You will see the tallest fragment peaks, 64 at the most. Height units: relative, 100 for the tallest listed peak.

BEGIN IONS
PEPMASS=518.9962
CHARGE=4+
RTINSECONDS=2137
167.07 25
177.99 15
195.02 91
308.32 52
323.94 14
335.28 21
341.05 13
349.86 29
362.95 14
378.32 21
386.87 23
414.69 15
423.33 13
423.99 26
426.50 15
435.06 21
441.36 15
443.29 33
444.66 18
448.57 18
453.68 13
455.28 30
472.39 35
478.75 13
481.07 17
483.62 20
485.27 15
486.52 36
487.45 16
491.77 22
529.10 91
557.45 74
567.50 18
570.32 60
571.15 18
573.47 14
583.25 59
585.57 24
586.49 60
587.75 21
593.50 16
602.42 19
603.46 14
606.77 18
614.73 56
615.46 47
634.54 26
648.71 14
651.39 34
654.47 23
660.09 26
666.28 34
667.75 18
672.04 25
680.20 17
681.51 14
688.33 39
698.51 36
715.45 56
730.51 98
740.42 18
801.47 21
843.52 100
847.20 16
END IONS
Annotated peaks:
- 335.28: y2 +C[+57.0215]R
- 472.39: y3 +H
- 529.10: y4 +G
- 715.45: y5 +W
- 557.45: y8++ +FGH[+57.0215]
- 614.73: y9++ +D
- 688.33: y10++ +F
- 441.36: b4
- 570.32: b5 +E
- 698.51: b6 +K
- 349.86: b6++
- 481.07: b8++ +FD
- 680.20: b11++ +FGH[+57.0215]
- 801.47: b13++ +WG
- 681.51: b6-NH3
- 423.33: b4-H2O or b7++
- 455.28: y3-NH3 or y6++
- 583.25: b10++ or y13+++
- 571.15: b5 M+1
Interpretation: LGRNEKFDFGH[+57.0215]WGHC[+57.0215]R (prob. 45%); or LGRNEKFDFGHWGH[+57.0215]C[+57.0215]R (prob. 25%)
Neutral mass: 2071.956 Da

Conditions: Sample: Sus scrofa domesticus. Recorded for this sample: strain: Pietrain; material: ejaculated spermatozoa; health: mature fertile; fraction: gel band 19; extract: SDS extraction, SDS-PAGE in-gel tryptic digest. The proteins had been digested by trypsin. Note that the data were acquired on LTQ Orbitrap Velos with CID fragmentation. Expect fragment mass errors of up to 0.5 m/z.